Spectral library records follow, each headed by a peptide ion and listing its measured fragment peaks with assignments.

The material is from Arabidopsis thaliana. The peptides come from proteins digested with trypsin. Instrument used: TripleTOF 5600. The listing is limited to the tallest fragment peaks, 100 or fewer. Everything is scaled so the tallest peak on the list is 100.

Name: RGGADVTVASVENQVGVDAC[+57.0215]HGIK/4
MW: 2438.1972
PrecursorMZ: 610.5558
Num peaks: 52
110.069 14 immonium H
112.084 7 immonium R-NH3
136.074 10
159.114 7 y(3)²⁺
171.113 7 VA internal
175.105 7
249.160 7
342.190 21 b(4)
343.157 17 VEN internal
364.117 10
378.697 10 b(8)²⁺
385.235 17
449.183 10
456.178 10
457.215 65 b(5)
507.258 10 b(11)²⁺
535.262 10
556.279 24 b(6)
559.328 10
592.269 10
593.307 13
613.295 17
622.280 14
629.346 14
639.318 76 b(7)-H2O
639.324 15
657.324 100 b(7)
713.849 10 y(13)²⁺
728.405 10 a(8)
738.384 14 b(8)-H2O
756.399 31 b(8)
763.378 17 y(14)²⁺
800.344 19 y(7)
801.338 4 y(7) iso1
810.374 12
882.954 7 y(17)-H2O²⁺
886.489 10
896.456 9 b(10)-H2O
899.427 14 y(8)
908.424 7
914.477 7 b(10)
956.466 41 y(9)
987.432 7
1056.519 7
1166.549 8 y(11)-NH3
1219.538 10
1452.656 3
1546.705 3
1588.712 3
1612.775 34 y(15)
1683.798 31 y(16)
1977.074 4
Assignment confidence: secure

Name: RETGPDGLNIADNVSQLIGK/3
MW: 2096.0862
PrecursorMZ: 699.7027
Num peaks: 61
129.105 8 y(1)-H2O
147.118 5 y(1)
186.124 10 y(2)-H2O
200.135 5 LN-CO internal
201.117 8
204.135 26 y(2)
228.130 8 LN internal
231.063 5
237.126 5
263.091 5
270.112 8 GPD internal
317.217 21 y(3)
329.175 10
337.186 8
369.163 8
369.214 5
389.194 5
400.194 8
430.296 15 y(4)
444.219 5 b(4)
470.721 10 b(9)²⁺
527.274 18 b(10)²⁺
529.299 8
554.289 8 b(11)-NH3²⁺
562.788 9 b(11)²⁺
572.280 8
620.273 8
645.389 67 y(6)
656.297 41 b(6)
668.703 10
713.320 36 b(7)
726.847 16 b(14)²⁺
744.470 10 y(7)
798.406 10 a(8)
826.409 41 b(8)
839.936 8
858.512 21 y(8)
882.453 10 b(17)-NH3²⁺
912.462 13 a(9)
940.452 100 b(9)
947.479 28 b(18)²⁺
947.994 15 b(18)²⁺ iso1
973.528 58 y(9)
1025.532 9 a(10)
1044.564 49 y(10)
1045.589 8
1053.546 15 b(10)
1124.596 8 b(11)
1126.541 5
1157.665 8 y(11)
1167.610 8
1168.558 5
1223.524 5
1239.605 10 b(12)
1271.680 5 y(12)
1397.658 21
1505.716 5
1616.833 3
1661.659 3
1704.792 3
1777.738 3
Assignment confidence: secure

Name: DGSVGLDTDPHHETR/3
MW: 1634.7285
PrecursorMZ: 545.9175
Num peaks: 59
110.073 53 immonium H
112.050 31
127.056 8
143.119 13
145.059 8 a(2)
175.119 23 y(1)
187.109 11 SV internal
214.075 8
224.070 13
235.115 42 PH internal
242.076 22 b(3)-H2O
260.089 11 b(3)
267.116 16
275.120 11
276.162 30 y(2)
286.138 11 GLD internal
313.155 11
340.180 11
341.152 14 b(4)-H2O
365.131 14
382.141 11
389.191 3
496.753 14
502.215 17
525.277 11
539.911 11 p-H2O³⁺
542.272 68 y(4)
552.249 11
592.257 17
628.387 12
639.298 64 y(11)²⁺
639.791 29 y(11)²⁺ iso1
679.331 15 y(5)
688.831 27 y(12)²⁺
691.319 17
732.361 8 y(13)²⁺
746.275 8
747.276 9
768.447 12
776.377 100 y(6)
806.262 5
836.418 5
855.453 8
855.511 5
865.457 13
873.464 8
922.377 5
992.457 8 y(8)
1051.442 3
1051.502 3
1090.491 44
1107.482 11 y(9)
1107.490 15
1220.565 16 y(10)
1222.567 3
1314.574 3
1340.760 3
1525.671 3
1859.281 3
Assignment confidence: secure